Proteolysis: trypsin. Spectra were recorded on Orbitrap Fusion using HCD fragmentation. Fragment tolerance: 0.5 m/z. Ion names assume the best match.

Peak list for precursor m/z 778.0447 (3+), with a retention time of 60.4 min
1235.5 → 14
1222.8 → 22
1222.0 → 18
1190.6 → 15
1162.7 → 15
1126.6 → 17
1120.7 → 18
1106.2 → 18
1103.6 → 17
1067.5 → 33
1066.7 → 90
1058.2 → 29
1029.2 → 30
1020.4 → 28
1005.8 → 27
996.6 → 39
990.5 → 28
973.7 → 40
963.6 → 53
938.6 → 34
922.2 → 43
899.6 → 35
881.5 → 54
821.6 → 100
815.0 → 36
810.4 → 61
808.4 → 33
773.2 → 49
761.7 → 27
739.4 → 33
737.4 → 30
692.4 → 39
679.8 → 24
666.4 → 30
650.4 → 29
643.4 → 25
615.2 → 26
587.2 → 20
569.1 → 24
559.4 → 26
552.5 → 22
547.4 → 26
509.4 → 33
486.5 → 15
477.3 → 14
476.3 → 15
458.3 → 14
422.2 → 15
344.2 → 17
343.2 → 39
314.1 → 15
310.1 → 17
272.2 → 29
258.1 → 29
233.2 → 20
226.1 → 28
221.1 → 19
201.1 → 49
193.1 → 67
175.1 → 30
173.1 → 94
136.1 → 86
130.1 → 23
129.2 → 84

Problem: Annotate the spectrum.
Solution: a2 = 173.1 | y19^2 = 1066.7 | Imm-Y = 136.1 | y1-18 = 129.2 | y7 = 810.4 | y8 = 881.5 | b2 = 201.1 | y9 = 996.6 | y18^3 = 692.4 | y16^2 = 938.6 | y6 = 739.4 | y4 = 509.4 | b3 = 258.1 | y10-17 = 1126.6 | y3 = 422.2

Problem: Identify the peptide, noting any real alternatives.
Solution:
#1 SLGQAYRELGNFDAATESFQK: very high, 99%

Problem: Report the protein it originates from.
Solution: Tetratricopeptide repeat domain 13 (Ttc13, A0A1L1SSC7), residues 307 to 327.